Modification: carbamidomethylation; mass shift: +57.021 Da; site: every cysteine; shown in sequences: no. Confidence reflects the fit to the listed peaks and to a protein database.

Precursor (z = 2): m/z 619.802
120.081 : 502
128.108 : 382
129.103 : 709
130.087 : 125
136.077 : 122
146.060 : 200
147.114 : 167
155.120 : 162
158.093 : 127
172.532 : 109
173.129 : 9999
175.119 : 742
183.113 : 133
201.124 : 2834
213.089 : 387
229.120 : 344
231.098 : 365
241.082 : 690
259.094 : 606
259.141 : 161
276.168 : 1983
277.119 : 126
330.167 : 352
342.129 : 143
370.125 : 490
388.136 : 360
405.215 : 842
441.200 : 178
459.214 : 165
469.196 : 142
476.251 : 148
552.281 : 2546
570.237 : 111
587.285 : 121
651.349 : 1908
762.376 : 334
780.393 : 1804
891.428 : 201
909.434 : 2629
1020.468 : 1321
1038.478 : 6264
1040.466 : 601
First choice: TVEEEVFETR (almost certain, 99%)
Modifications: none
Formula: C53H83N13O21
Explained intensity: 92%
Precursor neutral mass: 1237.589 Da
Marked peaks:
120.081 : 502 immonium F
128.108 : 382 ?
129.103 : 709 ?
130.087 : 125 ?
136.077 : 122 ?
146.060 : 200 ?
147.114 : 167 ?
155.120 : 162 ?
158.093 : 127 y1-NH3
172.532 : 109 ?
173.129 : 9999 a2
175.119 : 742 y1
183.113 : 133 b2-H2O
201.124 : 2834 b2
213.089 : 387 int. ET-H2O
229.120 : 344 int. VE
231.098 : 365 int. ET
241.082 : 690 int. EE-H2O
259.094 : 606 int. EE
259.141 : 161 y2-NH3
276.168 : 1983 y2
277.119 : 126 int. FE
330.167 : 352 b3
342.129 : 143 ?
370.125 : 490 int. EEE-H2O
388.136 : 360 int. EEE
405.215 : 842 y3
441.200 : 178 b4-H2O
459.214 : 165 b4
469.196 : 142 ?
476.251 : 148 ?
552.281 : 2546 y4
570.237 : 111 b5-H2O
587.285 : 121 ?
651.349 : 1908 y5
762.376 : 334 y6-H2O
780.393 : 1804 y6
891.428 : 201 y7-H2O
909.434 : 2629 y7
1020.468 : 1321 y8-H2O
1038.478 : 6264 y8
1040.466 : 601 ?

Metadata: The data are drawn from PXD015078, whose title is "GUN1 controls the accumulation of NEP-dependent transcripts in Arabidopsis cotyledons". Organism: Arabidopsis thaliana. Conditions of this sample: strain: Col-0; genotype: wild type; material: seedlings (cotyledons); treatment: lincomycin; time: 6 days after sowing; extract: soluble protein fraction. Digestion of the proteins employed trypsin. Instrument = Q Exactive.